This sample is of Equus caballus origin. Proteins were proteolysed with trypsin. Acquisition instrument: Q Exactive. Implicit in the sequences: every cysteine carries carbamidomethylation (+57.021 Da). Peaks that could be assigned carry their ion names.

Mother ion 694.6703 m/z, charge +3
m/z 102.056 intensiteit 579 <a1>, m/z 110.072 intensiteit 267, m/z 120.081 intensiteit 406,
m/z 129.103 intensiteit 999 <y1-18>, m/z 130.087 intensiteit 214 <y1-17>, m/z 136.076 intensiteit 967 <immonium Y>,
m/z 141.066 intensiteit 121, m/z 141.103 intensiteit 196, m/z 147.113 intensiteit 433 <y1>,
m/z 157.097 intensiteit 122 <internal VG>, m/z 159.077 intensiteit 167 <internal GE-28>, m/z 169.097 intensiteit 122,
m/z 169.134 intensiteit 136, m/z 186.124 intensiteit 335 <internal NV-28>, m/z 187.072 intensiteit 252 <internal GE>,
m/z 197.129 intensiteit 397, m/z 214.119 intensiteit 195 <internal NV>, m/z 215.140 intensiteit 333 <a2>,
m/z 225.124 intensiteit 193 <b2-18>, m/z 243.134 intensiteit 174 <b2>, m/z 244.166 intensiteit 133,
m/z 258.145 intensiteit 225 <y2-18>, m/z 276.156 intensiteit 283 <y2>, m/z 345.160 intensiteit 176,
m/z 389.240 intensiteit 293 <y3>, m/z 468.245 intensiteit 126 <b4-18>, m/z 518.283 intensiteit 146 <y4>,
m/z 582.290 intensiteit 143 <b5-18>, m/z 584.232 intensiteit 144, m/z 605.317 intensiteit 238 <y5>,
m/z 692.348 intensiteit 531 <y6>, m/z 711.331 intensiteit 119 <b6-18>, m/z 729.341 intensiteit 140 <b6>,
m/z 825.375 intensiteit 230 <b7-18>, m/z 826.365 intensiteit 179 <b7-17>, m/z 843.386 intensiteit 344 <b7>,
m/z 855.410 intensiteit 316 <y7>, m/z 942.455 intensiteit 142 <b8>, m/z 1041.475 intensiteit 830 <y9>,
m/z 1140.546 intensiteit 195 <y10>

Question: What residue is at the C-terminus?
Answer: Lysine (K)

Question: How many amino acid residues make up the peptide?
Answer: It has 18 residues.

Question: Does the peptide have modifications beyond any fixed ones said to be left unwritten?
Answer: Yes, the peptide has deamidation on Q1.

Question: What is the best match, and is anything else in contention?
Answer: Q[+0.9840]LKDNENVVGEYSSELEK [85%]; QLKDN[+0.9840]ENVVGEYSSELEK [10%]
Same sequence; the site is what is uncertain.

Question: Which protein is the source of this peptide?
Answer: Fibrinogen beta chain (FGB, F6PH38), residues 165 to 182.

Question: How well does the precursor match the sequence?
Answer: Theoretical m/z 694.6673; mass error +4.3 ppm.